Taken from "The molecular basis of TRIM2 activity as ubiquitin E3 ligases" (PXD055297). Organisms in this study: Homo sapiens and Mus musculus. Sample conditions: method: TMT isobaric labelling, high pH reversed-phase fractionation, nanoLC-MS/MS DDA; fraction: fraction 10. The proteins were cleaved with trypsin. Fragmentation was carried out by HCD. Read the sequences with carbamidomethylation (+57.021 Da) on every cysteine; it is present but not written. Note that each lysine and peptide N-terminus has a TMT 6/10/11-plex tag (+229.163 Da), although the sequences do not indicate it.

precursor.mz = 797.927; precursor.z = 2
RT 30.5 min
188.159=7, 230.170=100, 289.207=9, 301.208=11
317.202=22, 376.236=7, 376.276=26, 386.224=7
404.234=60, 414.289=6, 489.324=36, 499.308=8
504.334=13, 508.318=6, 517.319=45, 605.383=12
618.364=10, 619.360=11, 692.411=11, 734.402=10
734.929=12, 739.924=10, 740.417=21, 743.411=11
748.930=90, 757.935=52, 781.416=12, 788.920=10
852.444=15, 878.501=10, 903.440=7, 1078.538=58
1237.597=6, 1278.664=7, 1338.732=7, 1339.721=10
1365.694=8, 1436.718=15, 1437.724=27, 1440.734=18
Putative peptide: SSLPECSTQK
P(correct): 0.99
Alternatives: none close
Explained intensity: 56% | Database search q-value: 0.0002 | Protein match: Apoptotic chromatin condensation inducer in the nucleus (Acin1, Q9JIX8) | Position in protein: 508-517 | Organism: Mus musculus | Observed mass: 1593.839 Da | Residues whose order the peaks leave open: P4-E5
Ions assigned:
188.159=7 ?, 230.170=100 tag ion, 289.207=9 a1, 301.208=11 ?
317.202=22 b1, 376.236=7 a2, 376.276=26 y1, 386.224=7 b2-H2O
404.234=60 b2, 414.289=6 ?, 489.324=36 a3, 499.308=8 b3-H2O
504.334=13 y2, 508.318=6 ?, 517.319=45 b3, 605.383=12 y3
618.364=10 ?, 619.360=11 ?, 692.411=11 y4, 734.402=10 ?
734.929=12 ?, 739.924=10 ?, 740.417=21 ?, 743.411=11 b5
748.930=90 ?, 757.935=52 ?, 781.416=12 ?, 788.920=10 precursor-H2O++
852.444=15 y5, 878.501=10 ?, 903.440=7 b6, 1078.538=58 y7
1237.597=6 ?, 1278.664=7 y9, 1338.732=7 ?, 1339.721=10 ?
1365.694=8 ?, 1436.718=15 ?, 1437.724=27 ?, 1440.734=18 ?